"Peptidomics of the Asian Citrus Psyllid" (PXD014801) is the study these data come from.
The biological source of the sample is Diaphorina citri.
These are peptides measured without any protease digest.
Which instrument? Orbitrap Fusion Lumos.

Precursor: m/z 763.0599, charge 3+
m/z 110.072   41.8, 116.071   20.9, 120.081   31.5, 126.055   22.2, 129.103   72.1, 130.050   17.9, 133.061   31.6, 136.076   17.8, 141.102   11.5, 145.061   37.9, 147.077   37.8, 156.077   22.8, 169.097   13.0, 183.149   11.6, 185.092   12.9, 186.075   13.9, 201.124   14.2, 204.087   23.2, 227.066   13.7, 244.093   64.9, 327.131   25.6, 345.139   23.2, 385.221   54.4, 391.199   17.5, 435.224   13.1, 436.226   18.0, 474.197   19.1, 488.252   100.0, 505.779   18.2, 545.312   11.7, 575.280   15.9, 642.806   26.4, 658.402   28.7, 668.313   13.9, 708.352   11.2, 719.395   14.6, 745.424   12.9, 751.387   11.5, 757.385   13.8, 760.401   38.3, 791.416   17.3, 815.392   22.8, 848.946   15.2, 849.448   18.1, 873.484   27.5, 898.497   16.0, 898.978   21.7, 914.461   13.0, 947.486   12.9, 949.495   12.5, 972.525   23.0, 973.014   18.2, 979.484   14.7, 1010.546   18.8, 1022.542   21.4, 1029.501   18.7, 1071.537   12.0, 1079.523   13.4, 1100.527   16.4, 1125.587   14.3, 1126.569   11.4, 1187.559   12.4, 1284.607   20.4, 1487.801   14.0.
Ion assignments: 147.077 is y1 +Q, 391.199 is y3 +PF, 488.252 is y4 +P, 575.280 is y5 +S, 760.401 is y7 +GK, 873.484 is y8 +L, 1010.546 is y9 +H, 505.779 is y9^2, 848.946 is y15^2, 1022.542 is y18^2 +TFV, 244.093 is b2 +DQ, 345.139 is b3 +T, 947.486 is b8, 130.050 is y1-17, 227.066 is b2-17, 327.131 is b3-18, 474.197 is b4-18, 757.385 is precursor-17^3, 185.092 is int. SP, 110.072 is imm(H), 120.081 is imm(F), 849.448 is y15^2+i
Top hit: DQTFVDKLMAQHLGKSPPFQ
Confidence: 99%
Other possibilities: n/a
Mods: none; Molecular formula: C103H159N27O30S; Precursor mass error: +4.9 ppm; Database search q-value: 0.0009; Source protein: Myosin heavy chain, muscle-like isoform X2 (LOC103524328, A0A3Q0JLG5)